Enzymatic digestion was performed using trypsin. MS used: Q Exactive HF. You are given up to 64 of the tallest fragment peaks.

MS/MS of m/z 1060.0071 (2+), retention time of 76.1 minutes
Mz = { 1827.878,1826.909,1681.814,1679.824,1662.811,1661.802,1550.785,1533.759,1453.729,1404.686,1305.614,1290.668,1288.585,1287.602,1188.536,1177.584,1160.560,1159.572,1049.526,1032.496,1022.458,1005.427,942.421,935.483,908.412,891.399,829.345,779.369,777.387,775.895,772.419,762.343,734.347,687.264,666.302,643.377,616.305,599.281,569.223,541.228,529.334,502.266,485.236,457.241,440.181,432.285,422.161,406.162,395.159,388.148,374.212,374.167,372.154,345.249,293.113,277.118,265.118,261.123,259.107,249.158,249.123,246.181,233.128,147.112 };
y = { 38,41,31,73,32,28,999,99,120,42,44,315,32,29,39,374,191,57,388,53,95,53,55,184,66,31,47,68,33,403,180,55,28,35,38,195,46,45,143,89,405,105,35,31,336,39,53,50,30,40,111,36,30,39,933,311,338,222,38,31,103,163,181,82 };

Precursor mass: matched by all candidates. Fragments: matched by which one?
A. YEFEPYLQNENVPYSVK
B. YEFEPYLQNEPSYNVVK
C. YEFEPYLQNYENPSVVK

Final answer: C, YEFEPYLQNYENPSVVK. The b and y ions that match come to 16 for A, 17 for B and 21 for C.

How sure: 99%
Annotation:
147.11: y1
246.18: y2
345.25: y3
432.29: y4
529.33: y5
643.38: y6
772.42: y7
935.48: y8
1049.53: y9
1177.58: y10
1290.67: y11
1453.73: y12
1550.79: y13
775.90: y13(2+)
1679.82: y14
1826.91: y15
293.11: b2
440.18: b3
569.22: b4
829.35: b6
942.42: b7
1032.50: y9-NH3
1159.57: y10-H2O
1160.56: y10-NH3
1533.76: y13-NH3
1661.80: y14-H2O
1662.81: y14-NH3
265.12: a2
541.23: a4
233.13: internal PY-CO
249.12: internal EF-CO
259.11: internal EF-H2O
261.12: internal PY
277.12: internal EF
388.15: internal EFE-H2O
406.16: internal EFE
502.27: internal PYLQ
616.31: internal PYLQN
779.37: internal PYLQNY